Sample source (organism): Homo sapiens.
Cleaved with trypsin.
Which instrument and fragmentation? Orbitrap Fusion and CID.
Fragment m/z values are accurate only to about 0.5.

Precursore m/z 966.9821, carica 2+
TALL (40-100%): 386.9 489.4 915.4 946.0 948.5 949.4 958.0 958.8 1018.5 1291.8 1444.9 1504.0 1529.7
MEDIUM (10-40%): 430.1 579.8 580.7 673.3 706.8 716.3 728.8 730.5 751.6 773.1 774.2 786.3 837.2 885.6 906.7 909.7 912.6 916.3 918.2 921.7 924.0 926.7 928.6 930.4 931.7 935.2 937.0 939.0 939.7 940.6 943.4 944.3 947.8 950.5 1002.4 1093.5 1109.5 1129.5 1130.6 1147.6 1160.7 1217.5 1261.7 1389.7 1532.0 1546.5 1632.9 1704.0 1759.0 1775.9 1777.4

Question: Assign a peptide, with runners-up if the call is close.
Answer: [TMT6plex]-AENQNESSQGK[Acetyl]SIGGR
Estimated confidence: 99%

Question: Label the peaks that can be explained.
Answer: {"430.1": "b2", "489.4": "y5", "716.3": "y7", "786.3": "b5", "915.4": "b6", "916.3": "b6 iso1", "931.7": "y9", "958.0": "prec-H2O++", "1002.4": "b7", "1018.5": "y10", "1130.6": "y11-NH3", "1147.6": "y11", "1217.5": "b9", "1261.7": "y12", "1389.7": "y13", "1444.9": "b11", "1504.0": "y14", "1532.0": "b12", "1632.9": "y15", "1759.0": "b15"}